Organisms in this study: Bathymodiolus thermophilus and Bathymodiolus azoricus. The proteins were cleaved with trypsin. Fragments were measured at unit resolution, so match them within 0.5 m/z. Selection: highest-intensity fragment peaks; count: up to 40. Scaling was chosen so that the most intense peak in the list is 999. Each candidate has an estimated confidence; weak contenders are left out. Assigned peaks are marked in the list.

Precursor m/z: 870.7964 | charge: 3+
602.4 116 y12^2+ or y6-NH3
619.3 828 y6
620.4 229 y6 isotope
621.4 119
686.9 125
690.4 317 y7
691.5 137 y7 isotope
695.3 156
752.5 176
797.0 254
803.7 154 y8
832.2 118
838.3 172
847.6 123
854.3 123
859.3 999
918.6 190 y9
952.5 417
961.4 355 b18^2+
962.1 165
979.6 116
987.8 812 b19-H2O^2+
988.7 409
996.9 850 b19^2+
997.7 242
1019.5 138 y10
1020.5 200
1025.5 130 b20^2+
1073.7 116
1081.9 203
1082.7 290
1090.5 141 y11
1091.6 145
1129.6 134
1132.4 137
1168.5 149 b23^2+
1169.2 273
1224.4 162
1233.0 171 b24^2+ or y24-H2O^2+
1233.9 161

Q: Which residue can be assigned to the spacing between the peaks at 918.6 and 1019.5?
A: The residue mass of threonine (T) is 101.0, which matches the gap of 100.9.

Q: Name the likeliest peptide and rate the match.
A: QTQTQVGIHTVTIIATDIAGNTAEK (99%)

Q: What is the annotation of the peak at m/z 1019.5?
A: The signal at m/z 1019.5 is annotated y10: the last 10 residues (TDIAGNTAEK), charge 1+.